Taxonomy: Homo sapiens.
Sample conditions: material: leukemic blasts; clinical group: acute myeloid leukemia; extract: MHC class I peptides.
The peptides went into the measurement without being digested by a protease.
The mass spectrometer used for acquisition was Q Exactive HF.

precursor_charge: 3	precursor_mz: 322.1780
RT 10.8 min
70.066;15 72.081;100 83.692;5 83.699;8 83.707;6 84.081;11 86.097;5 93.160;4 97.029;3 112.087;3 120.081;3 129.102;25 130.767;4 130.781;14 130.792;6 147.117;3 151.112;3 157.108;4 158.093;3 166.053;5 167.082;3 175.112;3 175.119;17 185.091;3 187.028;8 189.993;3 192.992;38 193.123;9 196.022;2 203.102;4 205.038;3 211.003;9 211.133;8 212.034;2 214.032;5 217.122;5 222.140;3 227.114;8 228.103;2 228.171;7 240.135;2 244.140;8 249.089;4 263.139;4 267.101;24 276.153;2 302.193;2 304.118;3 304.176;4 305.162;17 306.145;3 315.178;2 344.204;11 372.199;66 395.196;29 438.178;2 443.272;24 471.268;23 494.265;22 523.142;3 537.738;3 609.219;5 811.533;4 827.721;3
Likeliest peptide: SRAGVVKTM(ox), probability 0.90
PTMs: oxidation on M9; Calculated monoisotopic mass: 963.5172 Da; Precursor error: -5.2 ppm; Intensity explained: 55%; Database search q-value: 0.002; Protein match: Protein c-Fos (FOS, P01100); Residues: 107-115; Neutral mass: 963.512 Da
Fragment matches:
* 72.081 = immonium V
* 84.081 = immonium K-NH3
* 112.087 = immonium R-NH3
* 158.093 = b3^2
* 166.053 = y1
* 203.102 = y2-CH4SO
* 227.114 = b2-NH3
* 228.171 = int VK
* 244.140 = b2
* 249.089 = y2-H2O
* 267.101 = y2
* 315.178 = b3
* 344.204 = a4
* 372.199 = b4
* 395.196 = y3
* 443.272 = a5
* 471.268 = b5
* 494.265 = y4